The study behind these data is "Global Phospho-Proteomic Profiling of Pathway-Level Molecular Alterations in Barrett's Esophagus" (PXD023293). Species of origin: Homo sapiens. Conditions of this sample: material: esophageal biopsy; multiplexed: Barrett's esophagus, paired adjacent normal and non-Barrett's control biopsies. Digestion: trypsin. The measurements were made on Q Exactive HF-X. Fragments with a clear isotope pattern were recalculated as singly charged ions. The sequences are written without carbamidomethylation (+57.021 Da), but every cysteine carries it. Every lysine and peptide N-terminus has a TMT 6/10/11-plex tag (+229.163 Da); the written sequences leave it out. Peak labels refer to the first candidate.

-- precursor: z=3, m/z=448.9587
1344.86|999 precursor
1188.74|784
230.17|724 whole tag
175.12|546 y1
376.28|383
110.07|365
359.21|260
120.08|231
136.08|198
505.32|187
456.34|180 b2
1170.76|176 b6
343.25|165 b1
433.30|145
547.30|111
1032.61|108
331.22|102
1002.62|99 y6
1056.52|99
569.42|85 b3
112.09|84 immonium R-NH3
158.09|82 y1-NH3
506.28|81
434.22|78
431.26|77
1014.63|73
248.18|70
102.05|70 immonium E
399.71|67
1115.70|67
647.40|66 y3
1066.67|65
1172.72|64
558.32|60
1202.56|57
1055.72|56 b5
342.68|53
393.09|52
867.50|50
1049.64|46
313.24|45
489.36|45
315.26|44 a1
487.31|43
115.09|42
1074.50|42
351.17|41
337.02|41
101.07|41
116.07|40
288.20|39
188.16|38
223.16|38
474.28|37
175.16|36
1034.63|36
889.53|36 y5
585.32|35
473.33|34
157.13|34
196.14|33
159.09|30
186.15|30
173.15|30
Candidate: LLLEKDR, probability 98%
Mods: only the fixed ones
Chemical formula: C55[13C]8H111N13[15N]2O16
Calculated mass: 1343.8542 Da
Precursor error: +0.0 ppm
Backbone bonds with an ion: 6 of 6
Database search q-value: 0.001
Observed mass: 1343.854 Da